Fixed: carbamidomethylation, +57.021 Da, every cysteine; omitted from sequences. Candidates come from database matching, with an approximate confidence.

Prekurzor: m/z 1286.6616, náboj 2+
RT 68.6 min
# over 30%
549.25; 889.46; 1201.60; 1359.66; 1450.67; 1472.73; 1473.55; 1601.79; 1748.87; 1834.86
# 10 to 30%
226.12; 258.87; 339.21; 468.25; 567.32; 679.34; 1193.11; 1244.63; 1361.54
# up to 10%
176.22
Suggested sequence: GIPQIEVSFEIDANGILQVSAEDK (90%)
Cleavages seen: 8 of 23
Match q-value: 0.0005
Observed mass: 2571.309 Da
Annotation: 226.12: internal-PQ; 549.25: y5+; 889.46: y8+; 1193.11: y22-NH3++; 1201.60: y22++; 1244.63: y12+; 1359.66: y13+; 1472.73: y14+; 1601.79: y15+; 1748.87: y16+

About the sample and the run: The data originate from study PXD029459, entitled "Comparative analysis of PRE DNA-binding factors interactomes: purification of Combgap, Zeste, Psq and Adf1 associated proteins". This sample is of Drosophila melanogaster origin. Sample details: strain: S2 cells; material: nuclear extract; extract: immunoprecipitation eluate. Cleaved with trypsin. Note that the instrument was Orbitrap Fusion Lumos.